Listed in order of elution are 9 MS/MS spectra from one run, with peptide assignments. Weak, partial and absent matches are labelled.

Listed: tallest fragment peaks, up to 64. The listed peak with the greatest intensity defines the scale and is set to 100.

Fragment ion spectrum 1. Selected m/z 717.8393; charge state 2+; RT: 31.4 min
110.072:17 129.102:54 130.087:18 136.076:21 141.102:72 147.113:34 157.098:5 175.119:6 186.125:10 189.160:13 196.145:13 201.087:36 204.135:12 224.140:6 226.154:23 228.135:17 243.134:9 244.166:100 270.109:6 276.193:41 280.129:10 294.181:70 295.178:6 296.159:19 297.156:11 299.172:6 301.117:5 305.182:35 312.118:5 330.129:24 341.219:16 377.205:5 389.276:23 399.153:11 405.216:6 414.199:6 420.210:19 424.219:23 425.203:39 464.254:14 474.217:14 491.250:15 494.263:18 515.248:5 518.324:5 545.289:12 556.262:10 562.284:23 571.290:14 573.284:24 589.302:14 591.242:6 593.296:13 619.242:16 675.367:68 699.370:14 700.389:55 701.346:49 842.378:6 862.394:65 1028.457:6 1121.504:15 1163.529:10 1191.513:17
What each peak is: 147.113 (y_1 +K); 244.166 (y_2 +P); 464.254 (y_4 +GY); 593.296 (y_5 +E); 862.394 (y_8 +PGD); 1121.504 (y_10 +C[Carbamidomethyl]V); 474.217 (b_3 +K[Carbamidomethyl]QC[Carbamidomethyl]); 573.284 (b_4 +V); 842.378 (b_7 +PGD); 1028.457 (b_9 +EG); 1191.513 (b_10 +Y); 129.102 (y_1-H2O); 130.087 (y_1-NH3); 226.154 (y_2-H2O); 297.156 (b_2-NH3); 556.262 (b_4-NH3); 545.289 (a_4); 270.109 (int PGD); 399.153 (int PGDE); 619.242 (int PGDEGY); 136.076 (imm. Y)
First choice: K[Carbamidomethyl]QC[Carbamidomethyl]VPGDEGYPK
Certainty: 90%

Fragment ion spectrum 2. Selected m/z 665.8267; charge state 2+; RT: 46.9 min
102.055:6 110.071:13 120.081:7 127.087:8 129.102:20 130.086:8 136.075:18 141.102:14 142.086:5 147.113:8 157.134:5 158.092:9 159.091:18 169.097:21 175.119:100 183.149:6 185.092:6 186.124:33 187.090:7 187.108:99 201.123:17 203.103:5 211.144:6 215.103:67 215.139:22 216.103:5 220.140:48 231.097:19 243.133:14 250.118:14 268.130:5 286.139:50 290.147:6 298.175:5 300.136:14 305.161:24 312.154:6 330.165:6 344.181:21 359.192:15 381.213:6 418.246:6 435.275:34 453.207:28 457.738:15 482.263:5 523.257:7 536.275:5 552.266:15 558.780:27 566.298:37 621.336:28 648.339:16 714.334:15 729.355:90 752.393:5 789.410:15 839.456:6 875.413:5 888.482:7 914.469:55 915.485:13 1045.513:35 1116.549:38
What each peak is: 175.119 (y_1 +R); 290.147 (y_2 +D); 453.207 (y_3 +Y); 566.298 (y_4 +I); 729.355 (y_5 +Y); 914.469 (y_6 +K[Carbamidomethyl]); 457.738 (y_6++); 1045.513 (y_7 +M); 523.257 (y_7++); 1116.549 (y_8 +A); 558.780 (y_8++); 215.103 (b_2 +DV); 286.139 (b_3 +A); 158.092 (y_1-NH3); 268.130 (b_3-H2O); 187.108 (a_2); 136.075 (imm. Y)
First choice: DVAMK[Carbamidomethyl]YIYDR
Certainty: 75%

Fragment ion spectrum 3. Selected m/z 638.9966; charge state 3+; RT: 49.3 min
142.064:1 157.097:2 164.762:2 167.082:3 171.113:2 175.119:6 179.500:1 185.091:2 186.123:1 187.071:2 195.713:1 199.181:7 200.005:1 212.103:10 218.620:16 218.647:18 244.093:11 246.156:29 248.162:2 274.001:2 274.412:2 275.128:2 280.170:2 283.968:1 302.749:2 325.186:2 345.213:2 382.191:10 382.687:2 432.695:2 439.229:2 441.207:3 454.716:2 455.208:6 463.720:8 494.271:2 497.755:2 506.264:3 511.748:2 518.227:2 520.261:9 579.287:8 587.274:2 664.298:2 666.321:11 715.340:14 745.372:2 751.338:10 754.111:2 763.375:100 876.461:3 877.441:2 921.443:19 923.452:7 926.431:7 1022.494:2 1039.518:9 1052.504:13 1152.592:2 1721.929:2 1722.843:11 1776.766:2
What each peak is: 175.119 (y_1 +R); 246.156 (y_2 +A); 579.287 (y_5 +AFD); 666.321 (y_6 +S); 763.375 (y_7 +P); 382.191 (y_7++); 876.461 (y_8 +I); 715.340 (b_7); 926.431 (b_9 +PN); 463.720 (b_9++); 1039.518 (b_10 +L); 520.261 (b_10++); 1152.592 (b_11 +I); 454.716 (b_9-H2O++); 455.208 (b_9-NH3++); 1022.494 (b_10-NH3); 511.748 (b_10-NH3++); 1722.843 (b_17-H2O); 157.097 (int PS-CO); 167.082 (int PS-H2O); 185.091 (int PS); 187.071 (int DA); 212.103 (int NP); 244.093 (int EN); 325.186 (int PNL); 439.229 (int NPNL); 518.227 (int PSAFD)
First choice: GAGTK[Carbamidomethyl]ENPNLIPSAFDAR
Certainty: 25%
Lower-ranked matches: [Carbamidomethyl]-GAGTKENPNLIPSAFDAR - 10%
The doubt is over which residue is modified.

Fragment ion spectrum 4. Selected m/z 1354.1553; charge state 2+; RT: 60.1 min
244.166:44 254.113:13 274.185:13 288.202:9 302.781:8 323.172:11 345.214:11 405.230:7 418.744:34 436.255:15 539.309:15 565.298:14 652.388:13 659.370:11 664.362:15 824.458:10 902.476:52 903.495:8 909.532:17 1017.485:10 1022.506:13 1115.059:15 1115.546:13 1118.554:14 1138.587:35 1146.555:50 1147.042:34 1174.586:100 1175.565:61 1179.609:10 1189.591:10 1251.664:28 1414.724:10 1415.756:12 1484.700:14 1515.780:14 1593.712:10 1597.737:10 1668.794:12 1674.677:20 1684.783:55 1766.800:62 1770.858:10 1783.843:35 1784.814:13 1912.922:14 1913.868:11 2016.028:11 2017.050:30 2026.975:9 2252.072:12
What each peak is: 244.166 (y_2 +PK); 345.214 (y_3 +T); 659.370 (y_6 +TNV); 902.476 (y_8 +GW); 1017.485 (y_9 +D); 1118.554 (y_10 +T); 1189.591 (y_11 +A); 1597.737 (y_15); 1684.783 (y_16 +S); 1783.843 (y_17 +V); 1912.922 (y_18 +E); 1174.586 (y_22++); 1022.506 (b_10); 1766.800 (y_17-NH3); 254.113 (b_3-H2O); 323.172 (int PPQ); 436.255 (int PPQL); 565.298 (int PPQLE)
First choice: SPSSPPQLEVSGSTYATDGWTNVTPK with an M+1 precursor
Certainty: 90%

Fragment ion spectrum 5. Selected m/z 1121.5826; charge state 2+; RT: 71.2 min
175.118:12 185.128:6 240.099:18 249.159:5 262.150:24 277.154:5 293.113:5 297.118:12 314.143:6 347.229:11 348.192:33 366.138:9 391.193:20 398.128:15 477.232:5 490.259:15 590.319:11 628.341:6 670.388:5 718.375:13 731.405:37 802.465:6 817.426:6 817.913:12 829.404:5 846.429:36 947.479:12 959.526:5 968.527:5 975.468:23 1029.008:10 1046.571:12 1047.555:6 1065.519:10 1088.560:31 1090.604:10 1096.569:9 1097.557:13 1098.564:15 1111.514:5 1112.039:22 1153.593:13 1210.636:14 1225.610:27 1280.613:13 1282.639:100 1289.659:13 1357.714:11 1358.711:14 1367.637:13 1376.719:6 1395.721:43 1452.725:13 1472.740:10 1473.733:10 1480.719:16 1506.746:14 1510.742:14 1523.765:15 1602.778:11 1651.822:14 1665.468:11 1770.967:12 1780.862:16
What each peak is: 175.118 (y_1 +R); 262.150 (y_2 +S); 391.193 (y_3 +E); 490.259 (y_4 +V); 731.405 (y_6 +QL); 975.468 (y_8 +ED); 1088.560 (y_9 +L); 1225.610 (y_10 +H); 1282.639 (y_11 +G); 1523.765 (y_13 +QI); 1651.822 (y_14 +Q); 1780.862 (y_15 +E); 947.479 (y_16++ +L); 1029.008 (y_17++ +Y); 185.128 (b_2 +IA); 348.192 (b_3 +Y); 590.319 (b_5 +LE); 718.375 (b_6 +Q); 846.429 (b_7 +Q); 959.526 (b_8 +I); 1153.593 (b_10 +GH); 1395.721 (b_12 +LE); 1510.742 (b_13 +D); 1506.746 (y_13-NH3); 817.426 (y_14-H2O++); 817.913 (y_14-NH3++); 829.404 (b_7-NH3); 249.159 (int YL-CO); 277.154 (int YL); 477.232 (int AYLE)
First choice: IAYLEQQIGHLEDQLVESR with an M+1 precursor
Certainty: 99%

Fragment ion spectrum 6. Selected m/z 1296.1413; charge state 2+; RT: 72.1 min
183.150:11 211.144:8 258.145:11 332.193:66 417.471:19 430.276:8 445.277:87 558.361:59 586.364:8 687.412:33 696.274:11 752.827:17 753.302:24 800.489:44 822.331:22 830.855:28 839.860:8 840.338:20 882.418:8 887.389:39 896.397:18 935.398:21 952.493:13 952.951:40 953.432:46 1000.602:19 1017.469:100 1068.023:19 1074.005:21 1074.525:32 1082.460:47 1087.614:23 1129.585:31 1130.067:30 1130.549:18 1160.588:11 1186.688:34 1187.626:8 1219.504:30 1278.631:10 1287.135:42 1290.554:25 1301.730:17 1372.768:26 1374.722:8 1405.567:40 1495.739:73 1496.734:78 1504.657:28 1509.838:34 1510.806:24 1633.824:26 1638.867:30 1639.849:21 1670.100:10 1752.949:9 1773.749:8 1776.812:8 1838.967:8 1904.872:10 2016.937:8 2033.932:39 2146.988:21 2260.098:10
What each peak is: 332.193 (y_3 +GQK); 445.277 (y_4 +L); 558.361 (y_5 +I); 687.412 (y_6 +E); 800.489 (y_7 +L); 1000.602 (y_9 +SI); 1087.614 (y_10 +S); 1186.688 (y_11 +V); 1301.730 (y_12 +D); 1372.768 (y_13 +A); 1509.838 (y_14 +H); 1638.867 (y_15 +E); 1838.967 (y_17 +SI); 1129.585 (y_22++); 696.274 (b_7); 753.302 (b_8 +G); 840.338 (b_9 +S); 1082.460 (b_11 +IE); 1219.504 (b_12 +H); 1290.554 (b_13 +A); 1405.567 (b_14 +D); 1504.657 (b_15 +V); 752.827 (b_15++); 839.860 (b_17++ +SS); 896.397 (b_18++ +I); 1904.872 (b_19 +L); 952.951 (b_19++); 2033.932 (b_20 +E); 1017.469 (b_20++); 2146.988 (b_21 +I); 1074.005 (b_21++); 2260.098 (b_22 +L); 1130.549 (b_22++); 258.145 (y_2-NH3); 822.331 (b_9-H2O); 935.398 (b_10-H2O); 830.855 (b_17-H2O++); 1773.749 (b_18-H2O); 887.389 (b_18-H2O++); 1287.135 (p-H2O++)
First choice: AFDHD[Dehydrated]GAGSIEHADVSSILEILGQK
Certainty: 65%
Lower-ranked matches: AFD[Dehydrated]HDGAGSIEHADVSSILEILGQK - 20%
The doubt is over which residue is modified.

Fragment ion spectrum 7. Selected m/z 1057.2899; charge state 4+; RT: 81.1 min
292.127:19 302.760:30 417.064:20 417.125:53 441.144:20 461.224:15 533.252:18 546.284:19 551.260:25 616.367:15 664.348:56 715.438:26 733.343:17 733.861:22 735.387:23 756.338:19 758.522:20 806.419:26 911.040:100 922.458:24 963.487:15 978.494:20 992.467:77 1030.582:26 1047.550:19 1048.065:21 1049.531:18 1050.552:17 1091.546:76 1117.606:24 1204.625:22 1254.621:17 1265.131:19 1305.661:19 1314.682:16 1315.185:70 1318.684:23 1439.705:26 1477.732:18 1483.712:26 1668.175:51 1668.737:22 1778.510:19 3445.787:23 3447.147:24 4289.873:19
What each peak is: 616.367 (y_5); 715.438 (y_6 +V); 1030.582 (y_9 +TDV); 1117.606 (y_10 +S); 1204.625 (y_11 +S); 1318.684 (y_12 +N); 1265.131 (y_24++); 1314.682 (y_25++ +V); 551.260 (b_5); 664.348 (b_6 +I); 461.224 (b_8++ +QE); 992.467 (b_9 +A); 1091.546 (b_10 +V); 546.284 (b_10++); 1254.621 (b_11 +Y); 1483.712 (b_13 +QT); 1049.531 (y_20-H2O++); 1305.661 (y_25-H2O++); 533.252 (b_5-H2O); 733.343 (b_13-H2O++); 733.861 (b_13-NH3++); 292.127 (int YQ); 1315.185 (y_25++ 13C)
First choice: EHANVIQEAVYQTIVNDAIRTPDIGGTNSSTDVVENILK with an M+2 precursor
Certainty: 70%
Lower-ranked matches: EHANVIQEAVYQTIVN[Deamidated]DAIRTPDIGGTNSSTDVVENILK with an M+1 precursor - 15%
Either deamidation, or the instrument picked a heavier isotope.

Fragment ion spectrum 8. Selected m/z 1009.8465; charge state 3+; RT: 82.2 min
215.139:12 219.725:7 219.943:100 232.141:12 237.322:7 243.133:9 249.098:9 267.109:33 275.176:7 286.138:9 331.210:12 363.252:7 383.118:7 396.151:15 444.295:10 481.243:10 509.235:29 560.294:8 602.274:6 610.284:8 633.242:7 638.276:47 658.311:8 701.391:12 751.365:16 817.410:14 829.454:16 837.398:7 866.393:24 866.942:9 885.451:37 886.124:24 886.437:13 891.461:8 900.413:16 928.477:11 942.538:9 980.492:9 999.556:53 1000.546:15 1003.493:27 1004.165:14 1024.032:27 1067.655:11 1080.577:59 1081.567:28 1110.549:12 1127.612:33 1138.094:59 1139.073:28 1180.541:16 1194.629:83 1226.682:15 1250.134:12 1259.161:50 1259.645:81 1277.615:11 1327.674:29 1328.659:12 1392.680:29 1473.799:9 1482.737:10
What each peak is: 232.141 (y_2 +GR); 331.210 (y_3 +V); 444.295 (y_4 +I); 701.391 (y_6 +QE); 829.454 (y_7 +Q); 942.538 (y_8 +I); 999.556 (y_9 +G); 1127.612 (y_10 +Q); 1226.682 (y_11 +V); 1081.567 (y_19++); 1139.073 (y_20++ +D); 1328.659 (y_23++ +HEL); 243.133 (b_2 +IE); 509.235 (b_4 +EH); 638.276 (b_5 +E); 751.365 (b_6 +L); 866.393 (b_7 +D); 1180.541 (b_10 +LSN); 1392.680 (b_12 +LV); 837.398 (b_14++ +E[Cation:Al]Q); 481.243 (b_8-H2O++); 215.139 (a_2); 610.284 (a_5); 1004.165 (p-NH3+++); 396.151 (int EEH)
First choice: IEEHELDLSNLVEQQVQGIQQEIVGR + an aluminium ion in place of three protons (+23.958 Da) (site open)
Certainty: 90%

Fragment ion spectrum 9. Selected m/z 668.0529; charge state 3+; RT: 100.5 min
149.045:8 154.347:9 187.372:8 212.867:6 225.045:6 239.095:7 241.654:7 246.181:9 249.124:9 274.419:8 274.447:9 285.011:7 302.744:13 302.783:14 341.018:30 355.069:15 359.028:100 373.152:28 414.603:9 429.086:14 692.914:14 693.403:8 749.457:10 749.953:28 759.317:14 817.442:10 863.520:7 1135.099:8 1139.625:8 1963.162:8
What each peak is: 246.181 (y_2 +VK); 692.914 (y_12++); 749.457 (y_13++ +I); 373.152 (b_3-H2O); 249.124 (a_2); 749.953 (y_13++ 13C)
First choice: EFNLIVNLVREVESIVK with an M+1 precursor
Certainty: 60%

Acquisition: The sample derives from Drosophila melanogaster. Experimental condition: material: flight muscle. Digestion of the proteins employed trypsin. Spectra were acquired by HCD fragmentation; the instrument was Q Exactive HF.